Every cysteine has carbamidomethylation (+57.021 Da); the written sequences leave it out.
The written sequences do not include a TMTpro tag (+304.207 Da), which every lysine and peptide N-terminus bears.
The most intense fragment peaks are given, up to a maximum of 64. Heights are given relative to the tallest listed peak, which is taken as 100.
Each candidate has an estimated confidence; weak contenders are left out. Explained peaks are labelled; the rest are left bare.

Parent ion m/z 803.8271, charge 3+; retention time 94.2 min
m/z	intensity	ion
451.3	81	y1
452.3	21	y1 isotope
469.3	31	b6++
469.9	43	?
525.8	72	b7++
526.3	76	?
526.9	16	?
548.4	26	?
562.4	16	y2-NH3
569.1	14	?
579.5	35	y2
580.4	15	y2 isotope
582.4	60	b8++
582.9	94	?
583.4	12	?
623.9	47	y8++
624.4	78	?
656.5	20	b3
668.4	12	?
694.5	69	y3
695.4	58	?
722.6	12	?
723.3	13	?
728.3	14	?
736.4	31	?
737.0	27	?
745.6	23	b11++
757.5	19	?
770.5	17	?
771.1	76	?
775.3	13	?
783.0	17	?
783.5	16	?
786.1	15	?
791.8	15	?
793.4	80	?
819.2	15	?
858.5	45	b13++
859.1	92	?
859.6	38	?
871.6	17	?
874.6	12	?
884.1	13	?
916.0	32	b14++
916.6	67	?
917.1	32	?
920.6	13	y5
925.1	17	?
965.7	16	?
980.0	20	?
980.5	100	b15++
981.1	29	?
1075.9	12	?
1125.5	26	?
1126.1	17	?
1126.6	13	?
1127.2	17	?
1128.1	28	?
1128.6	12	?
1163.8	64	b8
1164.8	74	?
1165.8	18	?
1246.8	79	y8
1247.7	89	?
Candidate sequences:
  THLPLALLPQTLLDQK (99%)
Calculated monoisotopic mass: 2408.4652 Da
Share of listed intensity explained: 36%
Residues the ladder does not order: T1-L3, P4-A6, P9-T11

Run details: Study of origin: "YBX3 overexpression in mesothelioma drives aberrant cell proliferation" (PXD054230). Organism: Homo sapiens. Recorded for this sample: material: cultured cells; mixed conditions: mesothelioma patient-derived cell lines 7T, 8T, 13T and healthy primary control cells. Proteins were cut into peptides with trypsin. Instrument: Orbitrap Fusion Lumos, CID. Fragments were measured at unit resolution, so match them within 0.5 m/z.